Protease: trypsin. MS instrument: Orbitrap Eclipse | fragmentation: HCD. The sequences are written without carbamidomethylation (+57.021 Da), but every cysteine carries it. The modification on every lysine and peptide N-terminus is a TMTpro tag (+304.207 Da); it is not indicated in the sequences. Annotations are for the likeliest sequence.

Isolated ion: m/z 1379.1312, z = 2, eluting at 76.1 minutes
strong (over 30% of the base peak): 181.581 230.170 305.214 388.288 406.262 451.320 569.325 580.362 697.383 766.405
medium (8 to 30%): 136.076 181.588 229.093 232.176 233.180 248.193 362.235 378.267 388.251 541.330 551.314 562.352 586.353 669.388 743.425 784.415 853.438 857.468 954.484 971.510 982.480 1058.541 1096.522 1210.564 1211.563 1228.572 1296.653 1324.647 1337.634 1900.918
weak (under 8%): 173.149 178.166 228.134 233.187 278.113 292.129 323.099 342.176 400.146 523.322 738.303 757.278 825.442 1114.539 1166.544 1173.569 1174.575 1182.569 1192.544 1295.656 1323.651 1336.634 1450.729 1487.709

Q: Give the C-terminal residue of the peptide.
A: K (lysine).

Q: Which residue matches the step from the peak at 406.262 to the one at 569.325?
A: That is a gap of 163.063, so it matches tyrosine (Y) (residue mass 163.063).

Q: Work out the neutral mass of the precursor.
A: That works out to 2756.248 Da: (m/z − 1.00728) × 2.

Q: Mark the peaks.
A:
m/z 451.320: y1
m/z 580.362: y2
m/z 743.425: y3
m/z 857.468: y4
m/z 971.510: y5
m/z 1058.541: y6
m/z 1173.569: y7
m/z 1336.634: y8
m/z 406.262: b1
m/z 569.325: b2
m/z 697.383: b3
m/z 784.415: b4
m/z 562.352: y2-H2O
m/z 954.484: y5-NH3
m/z 551.314: b2-H2O
m/z 766.405: b4-H2O
m/z 853.438: b5-H3PO4
m/z 982.480: b6-H3PO4
m/z 1096.522: b7-H3PO4
m/z 1210.564: b8-H3PO4
m/z 1323.651: b9-H3PO4
m/z 378.267: a1
m/z 541.330: a2
m/z 669.388: a3
m/z 228.134: internal NI
m/z 229.093: internal NN
m/z 278.113: internal NY
m/z 292.129: internal YQ
m/z 342.176: internal NNI
m/z 136.076: Imm-Y
m/z 305.214: intact tag
m/z 1174.575: y7+i
m/z 1211.563: b8-H3PO4+i

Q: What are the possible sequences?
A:
- TYQSS[+79.9663]ENNIYDSNNYEK: 0.95

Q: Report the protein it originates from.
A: Uncharacterized protein (PF3D7_1034500, Q8IJ65), residues 1155 to 1171.